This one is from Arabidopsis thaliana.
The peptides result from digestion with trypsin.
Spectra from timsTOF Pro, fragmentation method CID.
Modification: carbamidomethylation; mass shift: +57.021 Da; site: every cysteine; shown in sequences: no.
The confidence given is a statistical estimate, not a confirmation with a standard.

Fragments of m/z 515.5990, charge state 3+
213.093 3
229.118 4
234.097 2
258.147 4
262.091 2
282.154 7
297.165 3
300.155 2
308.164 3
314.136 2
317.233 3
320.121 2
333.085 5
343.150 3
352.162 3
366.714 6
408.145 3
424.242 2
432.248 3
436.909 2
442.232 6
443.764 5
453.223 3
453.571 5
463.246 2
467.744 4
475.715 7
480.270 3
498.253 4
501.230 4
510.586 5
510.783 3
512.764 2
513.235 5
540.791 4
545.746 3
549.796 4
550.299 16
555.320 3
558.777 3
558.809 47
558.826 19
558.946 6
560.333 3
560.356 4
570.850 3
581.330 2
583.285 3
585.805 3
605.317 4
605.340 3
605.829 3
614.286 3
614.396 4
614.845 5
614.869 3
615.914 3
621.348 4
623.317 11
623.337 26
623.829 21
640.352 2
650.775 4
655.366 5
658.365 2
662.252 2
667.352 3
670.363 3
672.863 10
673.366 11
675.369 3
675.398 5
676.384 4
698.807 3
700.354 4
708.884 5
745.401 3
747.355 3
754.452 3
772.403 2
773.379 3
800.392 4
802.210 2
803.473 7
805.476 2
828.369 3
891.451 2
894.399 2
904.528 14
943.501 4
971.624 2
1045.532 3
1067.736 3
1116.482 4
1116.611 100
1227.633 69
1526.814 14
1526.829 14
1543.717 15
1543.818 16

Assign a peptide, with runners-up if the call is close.
EAVEPDTKDKDGLK
Conf.: 99%
Close rivals: nothing close

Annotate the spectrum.
b3+ (300.155); internal PDT (314.136); y4+ (432.248); internal PDTK (442.232); y8-H2O++ (443.764); y10-H2O++ (549.796); y10-NH3++ (550.299); y10++ (558.809); y5+ (560.333); y11++ (623.317); y12++ (672.863); y12++ 13C (673.366); y6+ (675.369); y7+ (803.473); y8+ (904.528); y10+ (1116.611); y11-H2O+ (1227.633)

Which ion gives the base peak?
The peak at m/z 1116.611 comes from y10+, that is, the last 10 residues (PDTKDKDGLK), charge 1+.

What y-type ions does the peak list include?
y4, y5, y6, y7, y8, y10, y11 and y12.

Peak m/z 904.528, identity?
The ion y8+ accounts for m/z 904.528: the last 8 residues (TKDKDGLK), charge 1+.